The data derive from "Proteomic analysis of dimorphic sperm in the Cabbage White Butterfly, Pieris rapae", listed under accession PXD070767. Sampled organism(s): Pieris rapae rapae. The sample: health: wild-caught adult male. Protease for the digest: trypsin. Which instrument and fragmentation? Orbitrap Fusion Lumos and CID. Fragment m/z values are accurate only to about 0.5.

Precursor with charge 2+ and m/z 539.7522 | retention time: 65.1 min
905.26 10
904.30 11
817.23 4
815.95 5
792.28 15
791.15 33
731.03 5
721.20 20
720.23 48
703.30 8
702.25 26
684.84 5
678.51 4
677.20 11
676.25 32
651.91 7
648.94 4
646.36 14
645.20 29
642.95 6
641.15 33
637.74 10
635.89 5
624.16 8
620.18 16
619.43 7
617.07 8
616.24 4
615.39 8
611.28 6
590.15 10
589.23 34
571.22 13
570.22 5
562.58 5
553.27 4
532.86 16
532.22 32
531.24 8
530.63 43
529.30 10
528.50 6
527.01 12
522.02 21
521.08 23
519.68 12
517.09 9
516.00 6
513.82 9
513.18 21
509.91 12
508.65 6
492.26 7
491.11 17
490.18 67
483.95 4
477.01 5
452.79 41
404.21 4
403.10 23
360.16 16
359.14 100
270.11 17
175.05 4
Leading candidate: SSLDWMPSR, probability 99%
Modified residues: none | Monoisotopic mass: 1077.4913 Da | Mass error: -1.4 ppm | Share of listed intensity explained: 58% | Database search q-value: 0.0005 | Protein: Uncharacterized protein (PMACD_LOCUS520, A0A821LBT9) | Location: 34-42 | Neutral mass: 1077.490 Da | Stretches of unproven order: S8-R9
Matched peaks: b3-H2O at 270.11; y3 at 359.14; y3 isotope at 360.16; b4 at 403.10; b4 isotope at 404.21; y7++ at 452.79; y4 at 490.18; y4 isotope at 491.11; prec-H2O++ at 530.63; b5-H2O at 571.22; b5 at 589.23; b5 isotope at 590.15; y5 at 676.25; y5 isotope at 677.20; b6-H2O at 702.25; b6-H2O isotope at 703.30; b6 at 720.23; b6 isotope at 721.20; y6 at 791.15; y6 isotope at 792.28; b7 at 817.23; b8 or y7 at 904.30